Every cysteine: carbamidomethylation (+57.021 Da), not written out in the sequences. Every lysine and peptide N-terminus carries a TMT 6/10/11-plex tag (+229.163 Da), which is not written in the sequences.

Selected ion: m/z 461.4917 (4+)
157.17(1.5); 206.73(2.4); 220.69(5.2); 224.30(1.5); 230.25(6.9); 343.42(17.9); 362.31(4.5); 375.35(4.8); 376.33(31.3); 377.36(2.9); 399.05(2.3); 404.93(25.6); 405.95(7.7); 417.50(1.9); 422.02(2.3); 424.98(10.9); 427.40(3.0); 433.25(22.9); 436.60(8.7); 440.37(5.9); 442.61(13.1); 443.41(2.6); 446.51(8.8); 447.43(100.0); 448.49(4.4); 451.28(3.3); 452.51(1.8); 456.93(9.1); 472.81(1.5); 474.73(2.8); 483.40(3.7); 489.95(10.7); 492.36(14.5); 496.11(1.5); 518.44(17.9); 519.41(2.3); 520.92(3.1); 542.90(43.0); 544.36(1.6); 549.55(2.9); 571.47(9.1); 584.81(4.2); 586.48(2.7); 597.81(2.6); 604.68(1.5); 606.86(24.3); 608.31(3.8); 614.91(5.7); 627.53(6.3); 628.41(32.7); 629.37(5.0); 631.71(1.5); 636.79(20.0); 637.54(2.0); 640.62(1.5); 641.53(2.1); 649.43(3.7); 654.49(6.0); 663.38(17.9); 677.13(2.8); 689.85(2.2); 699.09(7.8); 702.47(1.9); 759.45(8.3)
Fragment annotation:
| m/z | ion |
|---|---|
| 447.43 | y2 |
| 542.90 | y8^2+ |
| 628.41 | b4 |
| 376.33 | y1 |
| 606.86 | b9^2+ |
| 636.79 | y10^2+ |
| 343.42 | b1 |
| 663.38 | b10^2+ |
| 518.44 | y3 |
| 492.36 | y7^2+ |
| 571.47 | b3 |
| 456.93 | y6^2+ |
| 759.45 | b5 |
| 440.37 | b2 |
| 629.37 | b4 isotope |
| 448.49 | y2 isotope |
| 377.36 | y1 isotope |
| 519.41 | y3 isotope |
Match: LPMGMTAENLAAK with a calcium ion in place of two protons (+37.947 Da); the site is not settled, high, 90%
Source protein: 3-ketoacyl-CoA thiolase, mitochondrial (Acaa2, Q8BWT1)
Residues: 159-171
Taxon: Mus musculus
Measured neutral mass: 1841.938 Da

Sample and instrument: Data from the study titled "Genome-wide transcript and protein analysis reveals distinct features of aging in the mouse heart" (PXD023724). This one is from Mus musculus. Experimental condition: strain: Diversity Outbred; material: heart; mixed in run: 10 mice of ages 6, 12 and 18 months, both sexes. Digested with trypsin. Instrument: Orbitrap Fusion, CID. Low-resolution MS/MS; allow 0.5 m/z on fragment masses.